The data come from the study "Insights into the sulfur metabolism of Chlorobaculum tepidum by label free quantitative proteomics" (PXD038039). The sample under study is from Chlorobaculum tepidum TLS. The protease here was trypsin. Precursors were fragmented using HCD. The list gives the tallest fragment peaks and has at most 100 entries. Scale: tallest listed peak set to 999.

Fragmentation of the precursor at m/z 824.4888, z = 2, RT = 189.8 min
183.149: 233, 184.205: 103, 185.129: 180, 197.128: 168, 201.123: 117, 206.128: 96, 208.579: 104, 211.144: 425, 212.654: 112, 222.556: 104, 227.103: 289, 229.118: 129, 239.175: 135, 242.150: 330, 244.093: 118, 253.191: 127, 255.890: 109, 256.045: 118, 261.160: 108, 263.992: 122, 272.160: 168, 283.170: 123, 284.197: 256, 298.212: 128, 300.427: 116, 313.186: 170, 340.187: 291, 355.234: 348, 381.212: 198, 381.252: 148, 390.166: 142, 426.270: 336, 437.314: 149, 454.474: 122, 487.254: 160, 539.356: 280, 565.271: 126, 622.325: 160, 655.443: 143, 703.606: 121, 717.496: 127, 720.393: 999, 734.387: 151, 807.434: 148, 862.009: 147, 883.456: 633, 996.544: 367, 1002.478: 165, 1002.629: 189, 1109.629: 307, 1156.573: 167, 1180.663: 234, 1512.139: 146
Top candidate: IGLALALLYPELFSK 99%
Mods: none
Monoisotopic mass: 1646.9647 Da
Error: -1.0 ppm
Explained intensity: 44%
Bonds covered: 8 of 14
From protein: Putative 2-succinyl-6-hydroxy-2,4-cyclohexadiene-1-carboxylate synthase (menH, Q8KBE3)
Position in protein: 98-112
Protein's organism: Chlorobaculum tepidum
Precursor neutral mass: 1646.963 Da
Fragment annotation: y3 +FSK (381.21); y6 +PEL (720.39); y7 +Y (883.46); y8 +L (996.54); y9 +L (1109.63); y10 +A (1180.66); b3 +IGL (284.20); b4 +A (355.23); b6 +LA (539.36); internal GLA (242.15); internal LAL (298.21); internal PEL (340.19); internal YPE (390.17); internal PELF (487.25)